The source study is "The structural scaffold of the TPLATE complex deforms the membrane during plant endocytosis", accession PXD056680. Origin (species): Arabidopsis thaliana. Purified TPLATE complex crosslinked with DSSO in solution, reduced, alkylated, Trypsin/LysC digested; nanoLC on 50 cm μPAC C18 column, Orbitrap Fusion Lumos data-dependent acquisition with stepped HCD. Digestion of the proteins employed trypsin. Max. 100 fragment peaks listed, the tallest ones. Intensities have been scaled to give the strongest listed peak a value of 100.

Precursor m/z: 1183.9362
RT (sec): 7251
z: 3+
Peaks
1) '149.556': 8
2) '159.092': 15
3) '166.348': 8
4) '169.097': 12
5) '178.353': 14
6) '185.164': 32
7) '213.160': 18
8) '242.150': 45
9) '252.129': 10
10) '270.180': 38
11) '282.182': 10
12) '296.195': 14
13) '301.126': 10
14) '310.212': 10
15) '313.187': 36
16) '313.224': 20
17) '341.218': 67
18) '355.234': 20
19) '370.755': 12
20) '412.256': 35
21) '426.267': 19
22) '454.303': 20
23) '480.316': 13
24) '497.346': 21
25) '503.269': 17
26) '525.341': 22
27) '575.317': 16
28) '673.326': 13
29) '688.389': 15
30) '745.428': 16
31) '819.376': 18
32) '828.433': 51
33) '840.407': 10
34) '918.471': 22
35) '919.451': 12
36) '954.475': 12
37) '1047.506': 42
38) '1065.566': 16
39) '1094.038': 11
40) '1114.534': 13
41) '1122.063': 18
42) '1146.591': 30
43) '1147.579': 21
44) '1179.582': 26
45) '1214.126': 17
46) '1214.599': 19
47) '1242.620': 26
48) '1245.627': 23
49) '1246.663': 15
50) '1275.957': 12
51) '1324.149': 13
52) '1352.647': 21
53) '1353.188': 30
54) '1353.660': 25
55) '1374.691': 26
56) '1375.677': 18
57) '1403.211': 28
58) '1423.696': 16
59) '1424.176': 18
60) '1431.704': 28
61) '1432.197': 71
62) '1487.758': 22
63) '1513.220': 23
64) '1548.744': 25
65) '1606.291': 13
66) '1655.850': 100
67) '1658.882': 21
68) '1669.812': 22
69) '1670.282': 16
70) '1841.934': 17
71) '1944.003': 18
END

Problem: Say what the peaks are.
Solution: 503.269 [y4], 918.471 [y7 +VC(+57.02)R], 1047.506 [y8 +E], 1146.591 [y9 +V], 1245.627 [y10 +V], 1374.691 [y11 +E], 1487.758 [y12 +L], 1655.850 [y14 +PA], 828.433 [y14²⁺], 1841.934 [y15 +E(+57.02)], 1122.063 [y18²⁺ +NWT], 1214.126 [y20²⁺ +AL], 1242.620 [y21²⁺ +G], 1324.149 [y22²⁺ +Y], 1352.647 [y23²⁺ +G], 1403.211 [y24²⁺ +T], 1431.704 [y25²⁺ +G], 1513.220 [y26²⁺ +Y], 1548.744 [y27²⁺ +A], 213.160 [b2 +VI], 270.180 [b3 +G], 341.218 [b4 +A], 454.303 [b5 +L], 525.341 [b6 +A], 745.428 [b8 +YG], 185.164 [a2], 313.224 [a4], 497.346 [a6], 169.097 [internal PA], 242.150 [internal IGA], 282.182 [internal PAL], 313.187 [internal GALA], 355.234 [internal IGAL], 159.092 [W immonium], 1432.197 [y25²⁺ iso1]

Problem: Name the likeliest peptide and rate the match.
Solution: VIGALAYGTGYGALNWTE(+57.02)PALEVVEVC(+57.02)RPC(+57.02)VK [0.90]